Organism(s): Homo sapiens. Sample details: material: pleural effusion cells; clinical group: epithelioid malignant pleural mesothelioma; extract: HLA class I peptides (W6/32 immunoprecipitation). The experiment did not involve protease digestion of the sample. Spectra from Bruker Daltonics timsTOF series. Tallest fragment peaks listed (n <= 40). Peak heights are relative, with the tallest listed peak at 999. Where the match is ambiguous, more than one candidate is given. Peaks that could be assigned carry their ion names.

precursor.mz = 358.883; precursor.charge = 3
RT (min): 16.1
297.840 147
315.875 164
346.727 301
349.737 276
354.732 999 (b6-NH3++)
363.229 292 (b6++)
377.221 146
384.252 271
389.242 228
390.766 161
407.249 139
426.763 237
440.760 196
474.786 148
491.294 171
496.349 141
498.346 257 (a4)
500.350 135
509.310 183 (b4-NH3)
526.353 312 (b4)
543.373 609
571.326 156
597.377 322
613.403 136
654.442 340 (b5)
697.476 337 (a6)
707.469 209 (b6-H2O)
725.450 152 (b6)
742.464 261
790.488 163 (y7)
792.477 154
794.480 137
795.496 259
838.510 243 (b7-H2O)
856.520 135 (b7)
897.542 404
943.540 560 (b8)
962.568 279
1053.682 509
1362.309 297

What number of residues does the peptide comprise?
Residues: 9.

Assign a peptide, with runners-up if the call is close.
{"QRKLKAMSL": "99%"}

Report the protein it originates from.
Probable helicase senataxin (SETX, Q7Z333), residues 1887 to 1895.

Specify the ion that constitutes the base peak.
The peak at m/z 354.732 is assigned to b6-NH3++, which represents the first 6 residues (QRKLKA), charge 2+ after loss of ammonia.

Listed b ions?
b4, b5, b6, b7 and b8.

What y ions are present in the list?
y7.